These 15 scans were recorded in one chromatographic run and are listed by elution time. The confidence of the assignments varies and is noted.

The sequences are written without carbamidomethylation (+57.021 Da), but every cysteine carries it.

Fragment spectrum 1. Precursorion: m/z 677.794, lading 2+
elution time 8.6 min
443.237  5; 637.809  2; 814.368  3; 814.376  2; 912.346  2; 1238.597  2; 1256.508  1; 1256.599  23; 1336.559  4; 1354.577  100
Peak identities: y(4) 443.237; b(8)-98 814.368; b(8) 912.346; precursor 1354.577
Peptide call: ISGEDRSS[+79.9663]PGNR [0.45]; or ISGEDRS[+79.9663]SPGNR [0.05]; or IS[+79.9663]GEDRSSPGNR [0.05]; or another sequence or form [0.45]
Positional isomers that this scan does not fully resolve.

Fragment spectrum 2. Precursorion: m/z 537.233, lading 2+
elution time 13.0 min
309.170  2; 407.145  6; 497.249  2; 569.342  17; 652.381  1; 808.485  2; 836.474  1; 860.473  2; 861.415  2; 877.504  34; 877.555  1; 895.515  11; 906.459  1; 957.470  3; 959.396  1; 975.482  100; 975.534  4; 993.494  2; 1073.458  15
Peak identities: b(3)-98 407.145; y(5) 569.342; y(6)-98 652.381; y(7)-98 808.485; y(7) 906.459; precursor 1073.458
Peptide call: S[+79.9663]RT[+79.9663]PPVTR [0.90]

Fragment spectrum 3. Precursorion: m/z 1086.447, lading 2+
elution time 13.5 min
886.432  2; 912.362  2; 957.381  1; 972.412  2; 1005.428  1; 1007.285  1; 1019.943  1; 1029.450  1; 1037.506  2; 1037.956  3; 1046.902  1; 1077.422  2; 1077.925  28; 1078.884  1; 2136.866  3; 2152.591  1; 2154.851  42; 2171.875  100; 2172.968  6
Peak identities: y(8) 886.432; b(16)^2 912.362; b(9)-98 972.412; precursor-18^2 1077.422; precursor-17^2 1077.925; precursor 2171.875
Peptide call: QRGS[+79.9663]ETDTDSEIHESASDK [0.20]; or QRGSET[+79.9663]DTDSEIHESASDK [0.15]; or QRGSETDTDS[+79.9663]EIHESASDK [0.10]; or QRGSETDT[+79.9663]DSEIHESASDK [0.10]; or another sequence or form [0.45]
Positional isomers that this scan does not fully resolve.

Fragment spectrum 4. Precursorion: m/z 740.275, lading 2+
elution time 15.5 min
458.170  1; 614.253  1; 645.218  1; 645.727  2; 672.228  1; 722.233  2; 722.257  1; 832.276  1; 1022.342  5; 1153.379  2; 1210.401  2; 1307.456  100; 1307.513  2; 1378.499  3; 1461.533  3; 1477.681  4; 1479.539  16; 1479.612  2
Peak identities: internal PGMGD 458.170; y(5) 722.233; y(6)-18 832.276; y(8) 1022.342; y(9) 1153.379; y(10) 1210.401; y(11) 1307.456; y(12) 1378.499; precursor 1479.539
Peptide call: TAPGMGDQSGCY[+79.9663]R [0.95]

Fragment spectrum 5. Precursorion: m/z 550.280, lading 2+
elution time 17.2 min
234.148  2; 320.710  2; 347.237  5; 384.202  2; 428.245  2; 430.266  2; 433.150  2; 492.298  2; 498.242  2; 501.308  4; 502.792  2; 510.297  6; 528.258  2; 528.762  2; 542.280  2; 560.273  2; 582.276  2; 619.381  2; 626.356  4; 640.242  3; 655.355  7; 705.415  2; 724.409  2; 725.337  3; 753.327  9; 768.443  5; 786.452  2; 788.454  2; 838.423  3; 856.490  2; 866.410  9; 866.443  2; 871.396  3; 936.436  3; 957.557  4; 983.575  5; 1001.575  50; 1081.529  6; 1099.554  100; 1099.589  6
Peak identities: b(4)-98 384.202; b(6) 640.242; b(7)-98 655.355; y(7) 705.415; b(7) 753.327; y(8)-98 788.454; b(8) 866.410; precursor 1099.554
Peptide call: RGT[+79.9663]STGIISK [0.80]; or RGTS[+79.9663]TGIISK [0.15]
Positional isomers that this scan does not fully resolve.

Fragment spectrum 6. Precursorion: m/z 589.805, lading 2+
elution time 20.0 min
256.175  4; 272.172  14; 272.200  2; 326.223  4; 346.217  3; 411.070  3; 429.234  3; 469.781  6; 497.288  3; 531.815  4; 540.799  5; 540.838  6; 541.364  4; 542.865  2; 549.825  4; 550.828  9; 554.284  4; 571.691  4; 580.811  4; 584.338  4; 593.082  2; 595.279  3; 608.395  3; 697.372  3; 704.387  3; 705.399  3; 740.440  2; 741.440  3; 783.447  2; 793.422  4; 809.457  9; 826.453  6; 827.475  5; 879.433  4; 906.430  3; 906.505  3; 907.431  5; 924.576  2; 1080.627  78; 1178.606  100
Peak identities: y(2) 272.172; y(8)-98^2 469.781; y(4)-98 497.288; y(9)^2 554.284; precursor-18^2 580.811; b(6) 584.338; y(4) 595.279; b(7) 740.440; b(8)-98 809.457; y(7)-17 906.430; b(9)-98 906.505; b(8) 907.431; precursor 1178.606
Peptide call: AAISQLRS[+79.9663]PR [0.99]

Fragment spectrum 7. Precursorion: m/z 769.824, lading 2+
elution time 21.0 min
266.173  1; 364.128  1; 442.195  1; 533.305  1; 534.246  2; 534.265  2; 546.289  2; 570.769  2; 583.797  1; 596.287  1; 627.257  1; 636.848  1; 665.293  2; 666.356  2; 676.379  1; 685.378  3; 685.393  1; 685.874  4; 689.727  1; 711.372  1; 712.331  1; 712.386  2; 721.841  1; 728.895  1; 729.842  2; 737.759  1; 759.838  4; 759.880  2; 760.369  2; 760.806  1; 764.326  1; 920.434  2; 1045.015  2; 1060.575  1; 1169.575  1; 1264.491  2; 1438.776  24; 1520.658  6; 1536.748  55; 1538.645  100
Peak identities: y(4) 534.246; y(9)^2 583.797; precursor-18^2 760.806; y(6) 764.326; y(7) 920.434; precursor 1538.645
Peptide call: Y[+79.9663]EVFRTEEEEK [0.90]

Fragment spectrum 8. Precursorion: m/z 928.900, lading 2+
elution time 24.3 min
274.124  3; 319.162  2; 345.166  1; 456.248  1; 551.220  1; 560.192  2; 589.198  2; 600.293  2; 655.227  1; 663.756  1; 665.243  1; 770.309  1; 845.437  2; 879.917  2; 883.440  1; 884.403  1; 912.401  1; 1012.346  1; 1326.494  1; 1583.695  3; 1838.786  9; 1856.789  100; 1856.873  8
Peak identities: b(2) 274.124; y(3) 319.162; b(3) 345.166; b(11)-17^2 655.227; b(11)^2 663.756; y(8) 845.437; precursor-98^2 879.917; b(8) 1012.346; b(11) 1326.494; y(14) 1583.695; precursor 1856.789
Peptide call: CIAY[+79.9663]AESHDQALVGDK [0.75]; or CIAYAES[+79.9663]HDQALVGDK [0.10]
Positional isomers that this scan does not fully resolve.

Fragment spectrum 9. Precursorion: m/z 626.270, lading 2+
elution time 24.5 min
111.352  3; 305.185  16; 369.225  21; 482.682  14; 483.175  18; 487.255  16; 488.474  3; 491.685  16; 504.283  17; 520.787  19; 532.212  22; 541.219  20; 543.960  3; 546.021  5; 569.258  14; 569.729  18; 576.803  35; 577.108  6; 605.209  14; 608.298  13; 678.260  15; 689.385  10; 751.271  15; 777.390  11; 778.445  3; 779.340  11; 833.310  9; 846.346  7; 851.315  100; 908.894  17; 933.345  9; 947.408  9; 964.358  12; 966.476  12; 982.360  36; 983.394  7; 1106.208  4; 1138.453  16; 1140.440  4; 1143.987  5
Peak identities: y(3) 305.185; y(8)-18^2 482.682; y(8)-17^2 483.175; y(8)^2 491.685; y(9)-18^2 532.212; y(9)^2 541.219; y(10)^2 569.729; y(7)-18 833.310; y(7) 851.315; y(8)-18 964.358; y(8) 982.360; y(10) 1138.453
Peptide call: LGVMTY[+79.9663]SDTGK [0.85]; or another sequence or form [0.15]

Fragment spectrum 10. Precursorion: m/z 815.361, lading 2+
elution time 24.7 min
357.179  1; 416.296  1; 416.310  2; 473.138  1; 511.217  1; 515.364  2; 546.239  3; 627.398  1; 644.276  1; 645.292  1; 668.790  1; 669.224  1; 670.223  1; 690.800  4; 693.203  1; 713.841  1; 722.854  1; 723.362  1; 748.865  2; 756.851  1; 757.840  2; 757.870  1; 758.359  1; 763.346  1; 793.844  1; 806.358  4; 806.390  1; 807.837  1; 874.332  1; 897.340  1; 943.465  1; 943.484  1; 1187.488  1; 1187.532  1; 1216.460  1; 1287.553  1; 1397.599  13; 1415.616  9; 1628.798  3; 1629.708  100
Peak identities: y(3) 416.296; internal QTY[+79.9663] 473.138; y(4) 515.364; y(9)^2 644.276; b(5)-18 669.224; y(11)^2 757.840; precursor-18^2 806.358; y(7) 943.484; y(9) 1287.553; y(10)-18 1397.599; y(10) 1415.616; precursor 1629.708
Peptide call: DVQTY[+79.9663]Y[+79.9663]GQVLKR [0.98]

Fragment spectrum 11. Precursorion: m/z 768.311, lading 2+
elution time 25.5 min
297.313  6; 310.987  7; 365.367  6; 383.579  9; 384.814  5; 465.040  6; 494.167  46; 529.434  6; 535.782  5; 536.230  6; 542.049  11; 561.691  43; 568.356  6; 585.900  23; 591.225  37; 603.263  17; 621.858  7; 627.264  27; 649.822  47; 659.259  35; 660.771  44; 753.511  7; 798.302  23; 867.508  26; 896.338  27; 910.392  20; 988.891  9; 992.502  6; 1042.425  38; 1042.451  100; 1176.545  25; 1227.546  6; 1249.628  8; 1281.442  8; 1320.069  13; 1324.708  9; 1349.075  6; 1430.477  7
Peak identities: b(4) 494.167; b(5) 591.225; y(10)^2 659.259; y(8) 1042.451
Peptide call: AFDCPETEY[+79.9663]PVK [0.65]; or AFDCPET[+79.9663]EYPVK [0.20]; or another sequence or form [0.15]
Positional isomers that this scan does not fully resolve.

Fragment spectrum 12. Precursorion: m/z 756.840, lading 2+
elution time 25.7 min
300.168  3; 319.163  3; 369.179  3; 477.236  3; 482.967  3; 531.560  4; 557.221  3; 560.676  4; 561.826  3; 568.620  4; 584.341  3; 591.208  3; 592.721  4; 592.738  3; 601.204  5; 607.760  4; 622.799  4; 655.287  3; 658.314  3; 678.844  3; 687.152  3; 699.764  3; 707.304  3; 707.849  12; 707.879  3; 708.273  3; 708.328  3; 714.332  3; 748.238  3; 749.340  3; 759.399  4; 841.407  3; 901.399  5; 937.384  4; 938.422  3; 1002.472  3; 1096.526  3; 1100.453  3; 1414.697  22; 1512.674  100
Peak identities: y(3) 319.163; y(11)-98^2 622.799; y(12)-98^2 658.314; y(12)^2 707.304; precursor-98^2 707.849; y(8) 937.384; y(9)-98 1002.472; b(10)-98 1096.526; y(9) 1100.453; precursor 1512.674
Peptide call: VAELYSIHNS[+79.9663]GDK [0.60]; or VAELYS[+79.9663]IHNSGDK [0.25]
Positional isomers that this scan does not fully resolve.

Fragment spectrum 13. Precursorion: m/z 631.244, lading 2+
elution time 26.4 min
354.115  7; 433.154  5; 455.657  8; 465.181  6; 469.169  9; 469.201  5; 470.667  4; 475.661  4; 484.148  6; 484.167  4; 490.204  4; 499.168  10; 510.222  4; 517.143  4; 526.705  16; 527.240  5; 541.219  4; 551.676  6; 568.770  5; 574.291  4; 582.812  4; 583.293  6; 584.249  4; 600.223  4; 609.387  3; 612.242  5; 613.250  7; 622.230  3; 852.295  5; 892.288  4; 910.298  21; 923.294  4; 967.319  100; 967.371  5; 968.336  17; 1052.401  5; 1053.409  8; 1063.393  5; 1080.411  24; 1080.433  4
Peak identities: b(7)^2 455.657; b(4) 469.169; b(8)^2 484.167; internal PTY[+79.9663]GI 612.242; precursor-18^2 622.230; b(7)-18 892.288; b(7) 910.298; b(8) 967.319; b(9) 1080.411
Peptide call: DSHEPTY[+79.9663]GIY [0.85]; or another sequence or form [0.15]

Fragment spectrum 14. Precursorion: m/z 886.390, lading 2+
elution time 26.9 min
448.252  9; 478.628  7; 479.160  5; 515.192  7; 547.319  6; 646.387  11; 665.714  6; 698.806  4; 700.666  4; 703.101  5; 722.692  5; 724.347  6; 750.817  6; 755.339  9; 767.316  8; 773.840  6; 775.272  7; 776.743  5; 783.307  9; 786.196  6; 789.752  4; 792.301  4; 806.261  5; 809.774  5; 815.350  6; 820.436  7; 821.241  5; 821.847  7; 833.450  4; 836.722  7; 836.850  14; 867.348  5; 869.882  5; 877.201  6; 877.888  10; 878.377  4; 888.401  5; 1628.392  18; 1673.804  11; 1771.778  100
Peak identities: y(4) 448.252; y(5) 547.319; y(6) 646.387; y(15)^2 836.850; precursor-17^2 877.888; precursor 1771.778
Peptide call: VQGSDS[+79.9663]DEEVVVATTR [0.60]; or VQGS[+79.9663]DSDEEVVVATTR [0.30]
Positional isomers that this scan does not fully resolve.

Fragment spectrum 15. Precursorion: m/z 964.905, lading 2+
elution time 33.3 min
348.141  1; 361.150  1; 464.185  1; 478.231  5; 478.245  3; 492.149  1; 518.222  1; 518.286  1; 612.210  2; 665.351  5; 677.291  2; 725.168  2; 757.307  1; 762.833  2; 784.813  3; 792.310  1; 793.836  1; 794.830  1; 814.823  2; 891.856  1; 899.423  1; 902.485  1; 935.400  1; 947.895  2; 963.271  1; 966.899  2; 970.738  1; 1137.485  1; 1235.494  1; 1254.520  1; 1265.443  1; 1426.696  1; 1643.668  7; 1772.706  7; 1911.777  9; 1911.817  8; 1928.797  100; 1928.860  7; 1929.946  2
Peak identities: y(4) 518.286; y(5) 665.351; b(7) 677.291; y(12)-18^2 784.813; b(8) 792.310; y(12)^2 793.836; y(8) 1137.485; y(9)-17 1235.494; y(13) 1643.668; y(14) 1772.706; precursor 1928.797
Peptide call: GVEGYGNDQTY[+79.9663]FEEIK [0.75]; or GVEGYGNDQT[+79.9663]YFEEIK [0.15]
Positional isomers that this scan does not fully resolve.

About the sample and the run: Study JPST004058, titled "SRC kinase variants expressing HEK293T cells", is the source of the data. The material is from Homo sapiens. Sample conditions: strain: HEK293T; material: cell lysate; extract: TiO2 phosphopeptide enrichment. The digesting enzyme was trypsin.